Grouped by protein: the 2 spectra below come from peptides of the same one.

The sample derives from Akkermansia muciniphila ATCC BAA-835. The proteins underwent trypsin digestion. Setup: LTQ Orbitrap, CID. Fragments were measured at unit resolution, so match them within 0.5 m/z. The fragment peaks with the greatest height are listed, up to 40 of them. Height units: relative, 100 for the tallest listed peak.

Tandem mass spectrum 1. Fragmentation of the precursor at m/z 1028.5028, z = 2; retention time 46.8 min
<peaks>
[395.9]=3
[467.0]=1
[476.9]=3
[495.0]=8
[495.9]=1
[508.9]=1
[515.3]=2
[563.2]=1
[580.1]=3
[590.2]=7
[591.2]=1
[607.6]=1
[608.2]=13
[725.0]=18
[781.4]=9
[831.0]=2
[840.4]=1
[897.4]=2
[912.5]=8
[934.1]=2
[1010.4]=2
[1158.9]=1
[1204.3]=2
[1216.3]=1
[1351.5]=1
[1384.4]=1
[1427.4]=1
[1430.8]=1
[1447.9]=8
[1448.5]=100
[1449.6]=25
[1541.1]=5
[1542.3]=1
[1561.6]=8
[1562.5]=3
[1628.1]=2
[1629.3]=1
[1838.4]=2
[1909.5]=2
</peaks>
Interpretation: TMYVIPFC(cam)M(ox)GPLDSPLAK
Estimated probability: 99%
Annotated peaks: 1204.3 -> y11; 1448.5 -> y13; 725.0 -> y13²⁺; 1561.6 -> y14; 781.4 -> y14²⁺; 912.5 -> y16²⁺; 395.9 -> b3; 495.0 -> b4; 608.2 -> b5; 1216.3 -> b10; 1909.5 -> b17; 476.9 -> b4-H2O; 590.2 -> b5-H2O; 580.1 -> a5; 495.9 -> b4 13C; 591.2 -> b5-H2O 13C; 1449.6 -> y13 13C; 1562.5 -> y14 13C

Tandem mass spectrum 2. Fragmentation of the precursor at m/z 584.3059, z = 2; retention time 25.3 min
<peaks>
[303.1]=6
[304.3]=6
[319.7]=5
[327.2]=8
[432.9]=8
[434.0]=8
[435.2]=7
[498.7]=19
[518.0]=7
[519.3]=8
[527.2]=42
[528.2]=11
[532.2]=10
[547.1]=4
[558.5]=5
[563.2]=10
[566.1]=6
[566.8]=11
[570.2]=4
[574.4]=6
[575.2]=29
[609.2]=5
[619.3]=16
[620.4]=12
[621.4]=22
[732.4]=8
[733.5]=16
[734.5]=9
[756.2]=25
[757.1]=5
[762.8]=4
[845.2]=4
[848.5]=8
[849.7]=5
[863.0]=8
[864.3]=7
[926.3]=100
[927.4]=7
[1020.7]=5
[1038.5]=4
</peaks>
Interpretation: LKGLFNGC(cam)MK
Estimated probability: 99%
Annotated peaks: 609.2 -> y5; 756.2 -> y6; 926.3 -> y8; 575.2 -> prec-H2O²⁺; 757.1 -> y6 13C; 927.4 -> y8 13C

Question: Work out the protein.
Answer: Phosphoenolpyruvate carboxykinase [GTP] (pckG, B2URF0).

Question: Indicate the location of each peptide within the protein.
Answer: LKGLFNGCMK (101-110), TMYVIPFCMGPLDSPLAK (113-130).

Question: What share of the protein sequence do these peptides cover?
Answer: 28 of 608 residues (5%).